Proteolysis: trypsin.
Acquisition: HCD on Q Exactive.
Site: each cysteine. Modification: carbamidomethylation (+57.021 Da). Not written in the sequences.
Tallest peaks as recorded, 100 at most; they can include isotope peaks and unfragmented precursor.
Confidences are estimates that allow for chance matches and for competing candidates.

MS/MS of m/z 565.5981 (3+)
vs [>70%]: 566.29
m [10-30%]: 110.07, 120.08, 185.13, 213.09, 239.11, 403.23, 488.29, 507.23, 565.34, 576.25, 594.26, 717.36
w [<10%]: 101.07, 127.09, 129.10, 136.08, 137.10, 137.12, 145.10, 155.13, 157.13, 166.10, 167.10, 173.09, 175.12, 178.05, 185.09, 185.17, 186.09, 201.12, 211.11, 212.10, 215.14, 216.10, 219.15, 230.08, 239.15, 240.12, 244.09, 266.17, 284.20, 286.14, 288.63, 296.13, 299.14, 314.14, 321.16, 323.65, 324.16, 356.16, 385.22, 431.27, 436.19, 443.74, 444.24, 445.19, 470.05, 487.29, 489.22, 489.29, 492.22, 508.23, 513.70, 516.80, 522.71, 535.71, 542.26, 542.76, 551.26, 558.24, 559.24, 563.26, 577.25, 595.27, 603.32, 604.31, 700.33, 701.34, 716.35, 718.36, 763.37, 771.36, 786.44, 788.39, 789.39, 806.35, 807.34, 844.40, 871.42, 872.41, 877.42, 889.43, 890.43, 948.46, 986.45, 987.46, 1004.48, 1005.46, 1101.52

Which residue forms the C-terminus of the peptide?
Residue: arginine (R).

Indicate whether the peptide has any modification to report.
Yes. The peptide carries the following: a heavy SILAC label on R16.

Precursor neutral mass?
Evaluating 3 × (m/z − 1.00728) gives 1693.772 Da.

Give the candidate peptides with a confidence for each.
HTGPNSPDTANDGFVR(+10), probability 0.99

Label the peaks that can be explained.
185.13 = y1+ | 284.20 = y2+ | 431.27 = y3+ | 488.29 = y4+ | 603.32 = y5+ | 717.36 = y6+ | 788.39 = y7+ | 889.43 = y8+ | 1004.48 = y9+ | 1101.52 = y10+ | 551.26 = y10++ | 700.33 = y13++ | 239.11 = b2+ | 507.23 = b5+ | 594.26 = b6+ | 806.35 = b8+ | 771.36 = y7-NH3+ | 871.42 = y8-H2O+ | 872.41 = y8-NH3+ | 986.45 = y9-H2O+ | 542.26 = y10-H2O++ | 542.76 = y10-NH3++ | 489.22 = b5-H2O+ | 576.25 = b6-H2O+ | 288.63 = b6-H2O++ | 445.19 = b9-H2O++ | 145.10 = internal TA-CO | 173.09 = internal TA | 185.09 = internal SP | 186.09 = internal AN | 212.10 = internal PN | 213.09 = internal PD | 230.08 = internal ND | 296.13 = internal PDT-H2O | 299.14 = internal PNS | 314.14 = internal PDT | 356.16 = internal GPNS | 110.07 = H immonium | 120.08 = F immonium | 240.12 = b2+ M+1 | 489.29 = y4+ M+1 | 508.23 = b5+ M+1 | 577.25 = b6-H2O+ M+1 | 595.27 = b6+ M+1 | 604.31 = y5+ M+1 | 718.36 = y6+ M+1 | 890.43 = y8+ M+1

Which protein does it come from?
Heterogeneous nuclear ribonucleoprotein H (HNRNPH1, P31943, Homo sapiens), residues 99 to 114; number of other genes with the same peptide: 1.

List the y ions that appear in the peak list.
y1, y2, y3, y4, y5, y6, y7, y8, y9, y10 and y13.

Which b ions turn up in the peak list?
b2, b5, b6 and b8.